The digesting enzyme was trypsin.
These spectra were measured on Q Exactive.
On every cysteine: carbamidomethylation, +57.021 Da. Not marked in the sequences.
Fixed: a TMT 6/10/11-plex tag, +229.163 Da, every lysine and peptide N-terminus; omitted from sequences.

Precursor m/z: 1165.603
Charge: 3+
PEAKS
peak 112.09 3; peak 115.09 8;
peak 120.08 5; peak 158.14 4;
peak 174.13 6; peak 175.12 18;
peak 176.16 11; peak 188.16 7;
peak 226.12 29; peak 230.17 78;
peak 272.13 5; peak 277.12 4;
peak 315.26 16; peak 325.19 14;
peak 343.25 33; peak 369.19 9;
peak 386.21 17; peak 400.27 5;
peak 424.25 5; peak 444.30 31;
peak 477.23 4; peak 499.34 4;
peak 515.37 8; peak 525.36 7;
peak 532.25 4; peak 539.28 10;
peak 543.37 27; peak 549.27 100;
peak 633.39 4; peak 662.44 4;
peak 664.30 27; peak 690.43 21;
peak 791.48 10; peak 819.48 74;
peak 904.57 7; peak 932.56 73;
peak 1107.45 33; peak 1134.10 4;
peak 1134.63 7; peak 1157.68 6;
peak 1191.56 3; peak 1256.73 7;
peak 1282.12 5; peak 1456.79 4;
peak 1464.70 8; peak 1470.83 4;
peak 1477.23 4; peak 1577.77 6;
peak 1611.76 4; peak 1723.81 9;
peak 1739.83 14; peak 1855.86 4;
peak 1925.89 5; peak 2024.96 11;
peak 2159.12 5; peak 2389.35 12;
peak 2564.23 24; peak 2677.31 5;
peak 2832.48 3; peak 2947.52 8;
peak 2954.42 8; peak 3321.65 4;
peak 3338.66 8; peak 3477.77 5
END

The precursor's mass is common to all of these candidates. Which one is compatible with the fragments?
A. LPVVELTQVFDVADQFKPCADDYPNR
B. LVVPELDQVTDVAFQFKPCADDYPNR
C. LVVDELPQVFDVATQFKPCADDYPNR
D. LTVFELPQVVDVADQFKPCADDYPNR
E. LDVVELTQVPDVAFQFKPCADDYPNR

Option D, LTVFELPQVVDVADQFKPCADDYPNR.

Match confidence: firm, 99%
Peak assignments:
112.09 imm R-NH3
120.08 imm F
175.12 y1
226.12 PQ internal
230.17 whole tag
272.13 y2-NH3
277.12 FE internal
315.26 a1
325.19 PQV internal
343.25 b1
369.19 y3-NH3
386.21 y3
424.25 PQVV internal
444.30 b2
477.23 TVFE internal
515.37 a3
525.36 b3-H2O
532.25 y4-NH3
539.28 PQVVD internal
543.37 b3
549.27 y4
633.39 QFK internal
662.44 a4
664.30 y5
690.43 b4
791.48 a5
819.48 b5
904.57 a6
932.56 b6
1107.45 y9
1157.68 b8
1256.73 b9
1282.12 y20++
1464.70 y10
1470.83 b11
1611.76 y11
1739.83 y12
1925.89 y14
2024.96 y15